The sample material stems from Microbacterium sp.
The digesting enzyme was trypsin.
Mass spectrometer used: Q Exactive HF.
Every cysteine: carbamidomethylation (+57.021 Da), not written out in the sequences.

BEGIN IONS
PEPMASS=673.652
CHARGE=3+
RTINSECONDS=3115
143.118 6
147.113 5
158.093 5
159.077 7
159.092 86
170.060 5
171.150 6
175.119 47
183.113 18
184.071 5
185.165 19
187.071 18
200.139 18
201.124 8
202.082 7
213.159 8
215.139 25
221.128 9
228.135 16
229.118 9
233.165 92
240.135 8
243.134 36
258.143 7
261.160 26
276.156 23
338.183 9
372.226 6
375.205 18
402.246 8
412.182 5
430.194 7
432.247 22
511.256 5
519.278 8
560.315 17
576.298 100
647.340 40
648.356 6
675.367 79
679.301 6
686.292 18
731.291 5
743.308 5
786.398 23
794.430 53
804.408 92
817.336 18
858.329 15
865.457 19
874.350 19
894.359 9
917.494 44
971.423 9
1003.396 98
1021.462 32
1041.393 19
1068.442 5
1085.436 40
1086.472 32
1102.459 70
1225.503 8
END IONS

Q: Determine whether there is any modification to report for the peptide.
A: None.

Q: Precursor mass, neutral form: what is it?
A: Subtract 1.00728 from the m/z and multiply the result by 3: 2017.934 Da.

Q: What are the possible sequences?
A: TFGHENMGEVIEVGSGVEK
Posterior probability: 0.99
Also possible: none found

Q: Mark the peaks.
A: [(147.113, "y(1)"), (159.077, "int(GE-CO)"), (184.071, "int(GSG-H2O)"), (185.165, "int(VI-CO)"), (187.071, "int(GE)"), (201.124, "int(EV-CO)"), (202.082, "int(GSG)"), (213.159, "int(VI)"), (215.139, "int(IE-CO)"), (221.128, "a(2)"), (229.118, "int(EV)"), (243.134, "int(IE)"), (258.143, "y(2)-H2O"), (276.156, "y(2)"), (338.183, "y(7) 2+"), (432.247, "y(4)"), (519.278, "y(5)"), (576.298, "y(6)"), (675.367, "y(7)"), (686.292, "b(6)"), (786.398, "y(8)-H2O"), (804.408, "y(8)"), (817.336, "b(7)"), (874.350, "b(8)"), (917.494, "y(9)"), (1003.396, "b(9)"), (1085.436, "b(10)-NH3"), (1102.459, "b(10)")]

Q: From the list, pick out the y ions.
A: y1, y2, y4, y5, y6, y7, y8 and y9.